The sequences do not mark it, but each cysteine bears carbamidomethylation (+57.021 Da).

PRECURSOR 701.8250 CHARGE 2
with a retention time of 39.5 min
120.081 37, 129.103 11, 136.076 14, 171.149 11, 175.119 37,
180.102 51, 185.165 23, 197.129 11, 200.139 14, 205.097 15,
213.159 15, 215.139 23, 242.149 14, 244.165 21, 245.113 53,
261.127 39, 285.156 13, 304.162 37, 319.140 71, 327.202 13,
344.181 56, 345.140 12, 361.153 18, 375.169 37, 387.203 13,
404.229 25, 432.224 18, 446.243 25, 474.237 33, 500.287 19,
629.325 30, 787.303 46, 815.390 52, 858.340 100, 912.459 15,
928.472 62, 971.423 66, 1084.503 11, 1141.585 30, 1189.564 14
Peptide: FGNLLASCSYDR
Assignment confidence: 0.99
Competing matches: none close
Mods: only the fixed ones
Calculated monoisotopic mass: 1401.6347 Da
Mass error: +0.5 ppm
Intensity explained: 38%
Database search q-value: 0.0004
From protein: Protein SEC13 homolog (PSYICH_LOCUS279, A0A9P0G2V7)
Location: 70-81
Protein's organism: Psylliodes chrysocephalus
Measured neutral mass: 1401.635 Da
Fragment annotation: [(175.119, "y1"), (787.303, "y6"), (858.340, "y7"), (971.423, "y8"), (1084.503, "y9"), (205.097, "b2"), (319.140, "b3"), (432.224, "b4"), (404.229, "a4"), (285.156, "int. GNL"), (120.081, "imm. F"), (136.076, "imm. Y")]

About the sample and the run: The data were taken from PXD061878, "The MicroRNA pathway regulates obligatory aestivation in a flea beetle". Organism: Psylliodes chrysocephalus. The sample: material: whole body, adult females (pool of 4). For digestion, trypsin was used. Mass spectrometer Q Exactive, fragmentation HCD.